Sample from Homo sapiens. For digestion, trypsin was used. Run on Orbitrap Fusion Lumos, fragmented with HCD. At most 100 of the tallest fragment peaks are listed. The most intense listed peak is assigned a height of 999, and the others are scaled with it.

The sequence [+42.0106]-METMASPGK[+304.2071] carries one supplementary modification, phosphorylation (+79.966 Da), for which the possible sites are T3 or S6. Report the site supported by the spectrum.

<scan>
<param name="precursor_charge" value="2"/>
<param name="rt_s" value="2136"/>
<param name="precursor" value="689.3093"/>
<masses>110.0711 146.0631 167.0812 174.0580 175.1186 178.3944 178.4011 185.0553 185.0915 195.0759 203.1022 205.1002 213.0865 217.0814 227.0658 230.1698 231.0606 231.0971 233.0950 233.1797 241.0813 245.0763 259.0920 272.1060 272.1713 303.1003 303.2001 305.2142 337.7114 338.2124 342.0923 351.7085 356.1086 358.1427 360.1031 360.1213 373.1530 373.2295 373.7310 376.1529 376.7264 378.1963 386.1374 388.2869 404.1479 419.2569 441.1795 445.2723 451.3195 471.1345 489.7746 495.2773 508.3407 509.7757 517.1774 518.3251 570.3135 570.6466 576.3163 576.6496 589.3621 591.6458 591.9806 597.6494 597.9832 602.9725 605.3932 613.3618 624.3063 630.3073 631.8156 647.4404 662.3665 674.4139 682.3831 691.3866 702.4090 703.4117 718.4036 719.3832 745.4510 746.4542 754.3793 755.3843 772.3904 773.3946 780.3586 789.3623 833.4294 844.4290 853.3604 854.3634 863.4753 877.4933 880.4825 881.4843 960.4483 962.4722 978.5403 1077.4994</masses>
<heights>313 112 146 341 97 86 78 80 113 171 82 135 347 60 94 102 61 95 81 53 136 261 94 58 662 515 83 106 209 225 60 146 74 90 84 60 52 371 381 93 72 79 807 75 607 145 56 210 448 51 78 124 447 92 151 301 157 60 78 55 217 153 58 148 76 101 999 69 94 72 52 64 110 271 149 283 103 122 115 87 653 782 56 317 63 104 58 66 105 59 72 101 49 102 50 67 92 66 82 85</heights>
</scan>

ion(s): b3 at 404.1479 and y4 at 772.3904 | fits: S6 | does not fit: T3. The modification is located at S6, i.e. [+42.0106]-METMAS[+79.9663]PGK[+304.2071].

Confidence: near certain
Interpreted peaks: 451.3195 -> y1 | 508.3407 -> y2 | 605.3932 -> y3 | 772.3904 -> y4 | 174.0580 -> b1 | 303.1003 -> b2 | 404.1479 -> b3 | 674.4139 -> y4-H3PO4 | 754.3793 -> y4-H2O | 337.7114 -> y4-H3PO4 2+ | 745.4510 -> y5-H3PO4 | 373.2295 -> y5-H3PO4 2+ | 386.1374 -> b3-H2O | 517.1774 -> b4-H2O | 146.0631 -> a1 | 376.1529 -> a3 | 305.2142 -> tag ion